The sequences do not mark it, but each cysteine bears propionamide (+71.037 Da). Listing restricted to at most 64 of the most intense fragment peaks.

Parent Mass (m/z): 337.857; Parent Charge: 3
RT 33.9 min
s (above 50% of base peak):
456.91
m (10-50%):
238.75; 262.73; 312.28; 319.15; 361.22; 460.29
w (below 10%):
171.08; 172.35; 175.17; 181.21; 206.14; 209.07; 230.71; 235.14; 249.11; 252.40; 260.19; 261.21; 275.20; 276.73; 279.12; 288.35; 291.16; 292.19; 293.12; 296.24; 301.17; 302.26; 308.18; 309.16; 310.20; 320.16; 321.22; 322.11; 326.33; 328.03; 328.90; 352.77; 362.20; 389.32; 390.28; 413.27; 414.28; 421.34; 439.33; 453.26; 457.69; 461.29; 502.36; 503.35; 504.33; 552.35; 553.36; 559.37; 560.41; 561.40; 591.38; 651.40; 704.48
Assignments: 361.22 = y2, 460.29 = y3, 230.71 = y3^2, 591.38 = y4, 296.24 = y4^2, 456.91 = y7^2, 171.08 = b2, 308.18 = b3, 552.35 = b5, 276.73 = b5^2, 326.33 = b6^2, 421.34 = b4 or y6^2, 362.20 = y2 M+1, 461.29 = y3 M+1, 553.36 = b5 M+1
Potential peptides:
#1 VAHIMVWR, 0.99
Calculated monoisotopic mass: 1010.5484 Da; Intensity explained: 55%; Order taken from the database: W7-R8

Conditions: Recorded for this sample: run type: fraction series; organism: Methanosaeta and Candidatus Velamenicoccus archaeovorus (enrichment culture); material: cells; medium: methanogenic medium with limonene as carbon source; extract: 10 000 S pellet (10kS cells); fraction: gel slice 02. Enzyme: trypsin. Recorded with CID fragmentation (instrument: LTQ Orbitrap Velos). Fragment masses are of low resolution, good to about 0.5 m/z.